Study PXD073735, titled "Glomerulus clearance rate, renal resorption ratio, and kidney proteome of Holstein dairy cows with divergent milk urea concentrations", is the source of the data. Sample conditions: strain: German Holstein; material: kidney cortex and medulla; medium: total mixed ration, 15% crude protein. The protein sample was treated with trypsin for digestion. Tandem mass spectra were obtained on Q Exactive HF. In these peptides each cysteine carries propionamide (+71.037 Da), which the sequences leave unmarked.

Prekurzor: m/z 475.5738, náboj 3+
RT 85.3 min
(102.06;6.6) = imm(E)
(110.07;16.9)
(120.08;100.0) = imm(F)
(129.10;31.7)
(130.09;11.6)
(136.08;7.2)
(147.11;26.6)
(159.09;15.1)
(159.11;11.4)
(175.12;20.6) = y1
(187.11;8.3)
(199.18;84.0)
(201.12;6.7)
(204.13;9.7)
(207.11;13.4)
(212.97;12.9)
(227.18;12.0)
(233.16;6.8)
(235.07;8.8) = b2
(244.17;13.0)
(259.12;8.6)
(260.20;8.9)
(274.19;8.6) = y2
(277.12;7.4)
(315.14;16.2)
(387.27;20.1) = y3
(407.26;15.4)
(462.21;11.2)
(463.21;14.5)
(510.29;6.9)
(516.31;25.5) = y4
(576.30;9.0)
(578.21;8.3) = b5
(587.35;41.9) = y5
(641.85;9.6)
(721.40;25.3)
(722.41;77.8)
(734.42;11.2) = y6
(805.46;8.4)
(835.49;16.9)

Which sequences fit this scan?
SM[Oxidation]VDELFAEIVR
Reliability: almost certain

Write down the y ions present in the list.
y1, y2, y3, y4, y5 and y6.

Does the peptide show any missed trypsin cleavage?
None present.